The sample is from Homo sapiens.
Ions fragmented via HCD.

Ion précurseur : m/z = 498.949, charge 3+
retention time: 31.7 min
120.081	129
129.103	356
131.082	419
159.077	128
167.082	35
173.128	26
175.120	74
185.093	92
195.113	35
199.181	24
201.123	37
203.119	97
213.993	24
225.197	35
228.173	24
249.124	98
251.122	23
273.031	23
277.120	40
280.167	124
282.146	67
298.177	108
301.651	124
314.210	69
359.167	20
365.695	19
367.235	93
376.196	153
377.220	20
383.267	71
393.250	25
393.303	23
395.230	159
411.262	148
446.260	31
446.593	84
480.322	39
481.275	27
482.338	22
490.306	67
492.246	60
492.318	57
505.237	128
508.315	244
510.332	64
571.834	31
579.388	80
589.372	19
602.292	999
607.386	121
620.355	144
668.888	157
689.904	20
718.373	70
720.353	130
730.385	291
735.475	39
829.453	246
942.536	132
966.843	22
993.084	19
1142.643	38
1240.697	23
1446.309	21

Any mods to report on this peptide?
Modifications to report: none.

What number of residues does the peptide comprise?
The peptide is 14 residues long.

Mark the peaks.
175.120 is y1; 376.196 is y3; 505.237 is y4; 602.292 is y5; 301.651 is y5^2+; 730.385 is y6; 365.695 is y6^2+; 829.453 is y7; 942.536 is y8; 1142.643 is y10; 571.834 is y10^2+; 620.355 is y11^2+; 668.888 is y12^2+; 446.260 is y12^3+; 159.077 is b2; 359.167 is y3-NH3; 131.082 is a2; 167.082 is internal-PS-H2O; 173.128 is internal-SI-CO; 185.093 is internal-PS; 195.113 is internal-PP; 201.123 is internal-SI; 228.173 is internal-VK; 280.167 is internal-PSI-H2O; 282.146 is internal-PPS; 298.177 is internal-PSI; 314.210 is internal-SIL; 395.230 is internal-PPSI; 411.262 is internal-PSIL; 508.315 is internal-PPSIL; 510.332 is internal-PSILV; 607.386 is internal-PPSILV

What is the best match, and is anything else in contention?
#1 SAPPSILVKPENSR (0.99)